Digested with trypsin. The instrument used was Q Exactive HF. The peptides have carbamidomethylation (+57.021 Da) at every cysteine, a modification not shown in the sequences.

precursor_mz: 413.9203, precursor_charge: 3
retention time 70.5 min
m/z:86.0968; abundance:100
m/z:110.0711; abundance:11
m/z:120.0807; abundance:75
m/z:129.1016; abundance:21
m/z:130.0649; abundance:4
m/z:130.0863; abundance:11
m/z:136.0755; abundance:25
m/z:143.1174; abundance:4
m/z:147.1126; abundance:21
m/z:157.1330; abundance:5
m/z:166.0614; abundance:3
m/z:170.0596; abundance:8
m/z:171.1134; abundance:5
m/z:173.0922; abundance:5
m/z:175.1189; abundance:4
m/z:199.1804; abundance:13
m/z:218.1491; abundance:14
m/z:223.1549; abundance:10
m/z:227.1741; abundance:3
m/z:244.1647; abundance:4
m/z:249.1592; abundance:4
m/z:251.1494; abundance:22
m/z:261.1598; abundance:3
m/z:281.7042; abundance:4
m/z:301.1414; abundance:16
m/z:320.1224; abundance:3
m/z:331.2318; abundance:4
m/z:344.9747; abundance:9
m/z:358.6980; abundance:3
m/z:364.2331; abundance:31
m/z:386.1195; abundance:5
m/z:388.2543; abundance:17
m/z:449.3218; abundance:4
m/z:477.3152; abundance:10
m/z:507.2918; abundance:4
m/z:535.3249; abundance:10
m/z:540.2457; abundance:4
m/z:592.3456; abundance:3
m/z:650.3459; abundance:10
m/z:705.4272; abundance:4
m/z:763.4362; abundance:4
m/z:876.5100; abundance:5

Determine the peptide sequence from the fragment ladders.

Taking the precursor at m/z 413.9203 with its charge of 3+, we get a neutral mass of 1238.739 Da.

y ladder, read from the C-terminal end, beginning with water plus a proton (19.018):
y1 147.1126: +128.0948 = K
y2 218.1491: +71.0365 = A
y3 331.2318: +113.0827 = L/I
y4 388.2543: +57.0225 = G
y5 535.3249: +147.0706 = F
y6 650.3459: +115.0210 = D
y7 763.4362: +113.0903 = L/I
y8 876.5100: +113.0738 = L/I
Between the last y ion and the whole peptide (MH+): 363.24 = a gap, not read here

In the b series, reading runs from the N-terminus and begins at a proton (1.007):
b2 227.1741: +226.1668 = a mass that would fit L/I + L/I
b3 364.2331: +137.0590 = H
b4 477.3152: +113.0821 = L/I
b6 705.4272: +228.1120 = maybe D + L/I, or E + V, or M + P; order not shown

Sequence with mass gaps: [226.1668 Da]HLLDFGLAK. L is written for L/I.

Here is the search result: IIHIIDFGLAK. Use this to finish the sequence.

II accounts for the 226.1668 gap (calc. 226.168).
Calculated mass 1238.739 Da; observed 1238.739 Da.

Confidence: firm, 99%
Assignments: 147.11 [y1], 218.15 [y2], 331.23 [y3], 388.25 [y4], 535.32 [y5], 650.35 [y6], 763.44 [y7], 876.51 [y8], 507.29 [y9++], 227.17 [b2], 364.23 [b3], 477.32 [b4], 705.43 [b6], 129.10 [y1-H2O], 130.09 [y1-NH3], 199.18 [a2], 449.32 [a4], 143.12 [internal GL-CO], 171.11 [internal GL], 223.15 [internal IH-CO], 251.15 [internal IH], 320.12 [internal DFG], 86.10 [imm L/I], 110.07 [imm H], 120.08 [imm F]